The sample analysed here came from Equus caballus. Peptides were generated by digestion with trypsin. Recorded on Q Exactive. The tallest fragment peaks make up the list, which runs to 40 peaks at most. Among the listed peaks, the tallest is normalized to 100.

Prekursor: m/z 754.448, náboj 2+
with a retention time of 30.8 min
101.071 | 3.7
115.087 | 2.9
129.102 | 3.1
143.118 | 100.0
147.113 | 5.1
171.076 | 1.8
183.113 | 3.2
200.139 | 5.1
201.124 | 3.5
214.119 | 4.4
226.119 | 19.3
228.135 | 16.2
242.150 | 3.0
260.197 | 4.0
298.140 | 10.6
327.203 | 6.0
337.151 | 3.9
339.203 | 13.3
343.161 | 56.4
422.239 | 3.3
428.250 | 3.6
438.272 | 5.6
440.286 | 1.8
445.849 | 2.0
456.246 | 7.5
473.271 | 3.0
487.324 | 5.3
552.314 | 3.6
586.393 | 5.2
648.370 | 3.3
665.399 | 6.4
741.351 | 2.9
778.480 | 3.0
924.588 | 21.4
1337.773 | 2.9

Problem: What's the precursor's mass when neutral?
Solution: Computed: 1506.881 Da. Method: (m/z − 1.00728) × 2.

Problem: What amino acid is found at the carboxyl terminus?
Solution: The residue is lysine (K).

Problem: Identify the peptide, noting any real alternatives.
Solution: [+57.0215]-IGDLQPQIVNLLK
Confidence: highly likely

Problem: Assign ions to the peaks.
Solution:
101.071 imm Q
129.102 y1-H2O
143.118 a1
147.113 y1
200.139 a2
214.119 internal VN
226.119 internal QP
228.135 b2
242.150 internal LQ
260.197 y2
327.203 internal IVN
339.203 internal LQP
343.161 b3
428.250 a4
438.272 internal PQIV
440.286 internal IVNL
456.246 b4
487.324 y4
552.314 internal PQIVN
586.393 y5
665.399 internal PQIVNL
924.588 y8
1337.773 y12

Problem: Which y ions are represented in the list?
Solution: y1, y2, y4, y5, y8 and y12.

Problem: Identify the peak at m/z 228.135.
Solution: m/z: 228.135 | Ion: b2 | Description: the first 2 residues (IG), charge 1+